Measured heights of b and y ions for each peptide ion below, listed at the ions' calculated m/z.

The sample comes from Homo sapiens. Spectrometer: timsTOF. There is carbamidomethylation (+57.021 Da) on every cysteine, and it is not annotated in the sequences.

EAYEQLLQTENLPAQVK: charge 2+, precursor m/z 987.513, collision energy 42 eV
```
* 374.240   44 "y3"
* 542.330   100 "y5"
* 621.251   40 "b5"
* 734.336   41 "b6"
* 769.457   24 "y7"
* 847.420   46 "b7"
* 975.478   39 "b8"
* 999.547   50 "y9"
* 1127.605   61 "y10"
* 1432.695   29 "b12"
```

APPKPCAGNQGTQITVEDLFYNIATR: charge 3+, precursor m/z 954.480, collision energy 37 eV
```
* 347.204   45 "y3"
* 394.245   68 "b4"
* 539.759   51 "b11²⁺"
* 574.331   62 "y5"
* 590.282   67 "b12²⁺"
* 651.328   24 "b6"
* 710.854   63 "b14²⁺"
* 737.394   27 "y6"
* 810.912   85 "b16²⁺"
* 841.941   51 "y14²⁺"
* 875.433   76 "b17²⁺"
* 884.462   67 "y7"
* 932.947   26 "b18²⁺"
* 997.547   52 "y8"
* 1021.488   65 "b10"
* 1063.023   68 "b20²⁺"
* 1112.573   27 "y9"
* 1144.554   22 "b21²⁺"
* 1234.597   61 "y22²⁺"
* 1241.616   57 "y10"
* 1258.118   100 "b23²⁺"
* 1340.684   35 "y11"
* 1347.171   32 "y24²⁺"
* 1441.732   60 "y12"
```

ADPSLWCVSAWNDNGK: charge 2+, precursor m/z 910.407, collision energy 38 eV
```
* 547.247   71 "y5"
* 670.320   73 "b6"
* 733.326   100 "y6"
* 804.363   51 "y7"
* 830.350   43 "b7"
* 891.396   75 "y8"
* 929.419   33 "b8"
* 1150.495   36 "y10"
* 1336.574   76 "y11"
* 1616.680   42 "b14"
```

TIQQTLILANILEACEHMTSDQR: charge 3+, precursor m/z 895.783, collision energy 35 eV
```
* 303.178   40 "y2"
* 343.198   24 "b3"
* 471.256   48 "b4"
* 505.237   23 "y4"
* 572.304   24 "b5"
* 606.284   31 "y5"
* 617.751   32 "y10²⁺"
* 682.272   43 "y11²⁺"
* 685.388   39 "b6"
* 738.814   33 "y12²⁺"
* 795.356   28 "y13²⁺"
* 798.472   36 "b7"
* 852.377   30 "y14²⁺"
* 874.384   11 "y7"
* 887.896   57 "y15²⁺"
* 911.556   15 "b8"
* 944.438   33 "y16²⁺"
* 982.593   38 "b9"
* 1000.980   100 "y17²⁺"
* 1057.522   32 "y18²⁺"
* 1096.636   18 "b10"
* 1108.046   40 "y19²⁺"
* 1163.457   22 "y9"
* 1172.075   53 "y20²⁺"
* 1192.085   37 "b21²⁺"
* 1234.494   15 "y10"
* 1236.104   33 "y21²⁺"
* 1363.536   24 "y11"
* 1476.621   11 "y12"
```

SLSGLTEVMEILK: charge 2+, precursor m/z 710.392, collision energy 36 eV
```
* 260.197   34 "y2"
* 288.155   37 "b3"
* 345.177   35 "b4"
* 373.281   35 "y3"
* 458.261   48 "b5"
* 502.324   56 "y4"
* 559.309   29 "b6"
* 633.364   41 "y5"
* 688.351   26 "b7"
* 732.432   41 "y6"
* 787.420   20 "b8"
* 861.475   100 "y7"
* 918.460   31 "b9"
* 962.523   87 "y8"
* 1047.503   30 "b10"
* 1075.607   32 "y9"
* 1132.628   38 "y10"
* 1160.587   15 "b11"
* 1219.660   61 "y11"
```

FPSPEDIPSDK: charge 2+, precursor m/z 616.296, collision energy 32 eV
```
* 245.128   36 "b2"
* 332.160   28 "b3"
* 446.225   27 "y4"
* 558.256   56 "b5"
* 559.309   63 "y5"
* 673.283   50 "b6"
* 674.336   32 "y6"
* 786.367   24 "b7"
* 803.378   42 "y7"
* 900.431   100 "y8"
* 970.452   29 "b9"
* 987.463   58 "y9"
* 1084.516   31 "y10"
```

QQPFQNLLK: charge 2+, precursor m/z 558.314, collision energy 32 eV
```
* 257.124   64 "b2"
* 260.197   51 "y2"
* 373.281   16 "y3"
* 487.324   15 "y4"
* 501.246   43 "b4"
* 615.382   50 "y5"
* 743.347   31 "b6"
* 762.451   100 "y6"
* 859.504   42 "y7"
```